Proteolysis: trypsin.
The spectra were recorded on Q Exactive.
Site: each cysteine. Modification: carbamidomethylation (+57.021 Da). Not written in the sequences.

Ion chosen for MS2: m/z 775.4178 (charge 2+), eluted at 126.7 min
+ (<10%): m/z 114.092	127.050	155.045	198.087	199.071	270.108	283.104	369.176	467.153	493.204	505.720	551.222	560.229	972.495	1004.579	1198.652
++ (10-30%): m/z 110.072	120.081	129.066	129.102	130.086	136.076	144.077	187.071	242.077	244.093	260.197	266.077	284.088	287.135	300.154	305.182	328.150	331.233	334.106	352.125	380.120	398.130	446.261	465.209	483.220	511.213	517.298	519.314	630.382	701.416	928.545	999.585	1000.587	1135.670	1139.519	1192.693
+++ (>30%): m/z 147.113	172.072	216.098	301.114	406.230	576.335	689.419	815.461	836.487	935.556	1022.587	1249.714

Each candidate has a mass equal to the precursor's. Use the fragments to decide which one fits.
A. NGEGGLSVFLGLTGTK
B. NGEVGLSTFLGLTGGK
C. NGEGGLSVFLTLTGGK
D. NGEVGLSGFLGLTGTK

NGEGGLSVFLGLTGTK, labeled A.

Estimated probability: 0.99
Ion assignments: 147.113 = y1 | 305.182 = y3 | 406.230 = y4 | 519.314 = y5 | 576.335 = y6 | 689.419 = y7 | 836.487 = y8 | 935.556 = y9 | 1022.587 = y10 | 1135.670 = y11 | 1192.693 = y12 | 1249.714 = y13 | 172.072 = b2 | 301.114 = b3 | 129.102 = y1-H2O | 130.086 = y1-NH3 | 1004.579 = y10-H2O | 155.045 = b2-NH3 | 283.104 = b3-H2O | 284.088 = b3-NH3 | 398.130 = b5-NH3 | 511.213 = b6-NH3 | 144.077 = a2 | 187.071 = int GE | 244.093 = int GEG | 120.081 = immonium F
Probably mixed in: TNADM[+15.9949]ALNALADALK/2 at m/z 774.39, with 216.098 = b2 | 260.197 = y2 | 287.135 = b3 | 331.233 = y3 | 446.261 = y4 | 517.298 = y5 | 630.382 = y6 | 701.416 = y7 | 815.461 = y8 | 928.545 = y9 | 999.585 = y10